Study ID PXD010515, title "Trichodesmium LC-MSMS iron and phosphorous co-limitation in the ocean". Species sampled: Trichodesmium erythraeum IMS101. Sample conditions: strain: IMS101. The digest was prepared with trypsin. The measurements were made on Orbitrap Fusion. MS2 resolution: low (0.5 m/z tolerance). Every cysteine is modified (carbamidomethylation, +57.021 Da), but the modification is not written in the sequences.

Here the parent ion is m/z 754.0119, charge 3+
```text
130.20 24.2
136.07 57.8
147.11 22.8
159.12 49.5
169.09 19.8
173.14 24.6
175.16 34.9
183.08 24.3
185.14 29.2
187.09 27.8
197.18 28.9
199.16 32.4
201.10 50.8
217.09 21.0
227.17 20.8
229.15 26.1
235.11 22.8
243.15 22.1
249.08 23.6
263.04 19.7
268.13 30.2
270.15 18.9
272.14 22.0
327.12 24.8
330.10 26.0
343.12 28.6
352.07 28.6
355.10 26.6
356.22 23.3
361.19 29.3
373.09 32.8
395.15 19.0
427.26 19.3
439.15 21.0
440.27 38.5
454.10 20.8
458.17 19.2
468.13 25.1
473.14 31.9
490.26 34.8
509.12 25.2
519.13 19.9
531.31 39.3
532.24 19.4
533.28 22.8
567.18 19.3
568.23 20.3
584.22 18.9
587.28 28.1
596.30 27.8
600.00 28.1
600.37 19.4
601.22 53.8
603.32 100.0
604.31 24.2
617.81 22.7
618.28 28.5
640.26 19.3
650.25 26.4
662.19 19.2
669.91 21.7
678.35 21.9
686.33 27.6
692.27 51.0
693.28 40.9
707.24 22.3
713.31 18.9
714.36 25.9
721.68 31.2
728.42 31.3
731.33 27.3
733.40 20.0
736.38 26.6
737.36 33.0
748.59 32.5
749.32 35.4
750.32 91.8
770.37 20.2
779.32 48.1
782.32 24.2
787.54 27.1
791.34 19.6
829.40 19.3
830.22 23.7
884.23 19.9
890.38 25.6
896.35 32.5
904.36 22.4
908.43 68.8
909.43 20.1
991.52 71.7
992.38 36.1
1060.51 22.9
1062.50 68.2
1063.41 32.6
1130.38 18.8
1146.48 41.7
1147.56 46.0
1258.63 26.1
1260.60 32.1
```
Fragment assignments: [(175.16, "y1"), (490.26, "y4"), (603.32, "y5"), (750.32, "y6"), (908.43, "y8"), (243.15, "b2"), (618.28, "b5"), (731.33, "b6"), (829.40, "b14++"), (733.40, "y6-NH3"), (601.22, "b5-NH3"), (713.31, "b6-H2O"), (714.36, "b6-NH3"), (136.07, "immonium Y"), (604.31, "y5 isotope"), (909.43, "y8 isotope")]
Candidate sequences:
- QNIDM(+15.99)ILYDDDGTFLNNSR: 99%
Modifications: oxidation on M5 | Share of listed intensity explained: 22% | Cleavages seen: 8 of 18 | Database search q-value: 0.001 | Protein's organism: Trichodesmium erythraeum | Neutral mass: 2259.014 Da